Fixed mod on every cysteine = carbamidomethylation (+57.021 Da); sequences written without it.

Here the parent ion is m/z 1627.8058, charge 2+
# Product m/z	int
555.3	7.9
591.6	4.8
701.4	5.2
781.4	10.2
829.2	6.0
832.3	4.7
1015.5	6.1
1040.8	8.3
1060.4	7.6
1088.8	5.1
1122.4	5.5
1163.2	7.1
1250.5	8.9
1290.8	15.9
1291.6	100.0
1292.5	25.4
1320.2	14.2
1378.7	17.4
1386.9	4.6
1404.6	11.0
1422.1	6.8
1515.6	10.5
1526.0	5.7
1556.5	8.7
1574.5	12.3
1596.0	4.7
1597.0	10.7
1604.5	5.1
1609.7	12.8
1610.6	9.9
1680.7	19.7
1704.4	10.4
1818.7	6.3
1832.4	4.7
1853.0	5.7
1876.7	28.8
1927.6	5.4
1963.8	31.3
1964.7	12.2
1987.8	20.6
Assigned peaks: 781.4 (y7), 1291.6 (y12), 1404.6 (y13), 1680.7 (y15), 1876.7 (y17), 1088.8 (y20++), 1320.2 (y24++), 1526.0 (y28++), 1250.5 (b12), 1378.7 (b13), 1574.5 (b15), 1963.8 (b18), 1515.6 (y14-H2O), 1987.8 (y18-NH3), 832.3 (b8-H2O), 1556.5 (b15-H2O), 1292.5 (y12 iso1), 1964.7 (b18 iso1)
Peptide matches:
1. FGGQLLSFDIGDQPVFEIPLSNVSQCTTGK (probable)
Monoisotopic mass: 3253.5965 Da
Error: +0.2 ppm
Share of listed intensity explained: 68%
Organism: Homo sapiens
Order not shown by the fragments: F1-G2, G3-L6, S7-I10, G11-D12, P14-V15, F16-E17, P19-V23, S24-K30

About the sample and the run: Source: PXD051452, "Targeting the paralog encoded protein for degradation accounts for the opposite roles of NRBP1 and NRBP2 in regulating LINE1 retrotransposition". Sample organism: Homo sapiens. Experimental condition: strain: MCF-7; material: cells; extract: immunoprecipitate, in-gel trypsin digest. The digestion used trypsin. Fragment masses are of low resolution, good to about 0.5 m/z.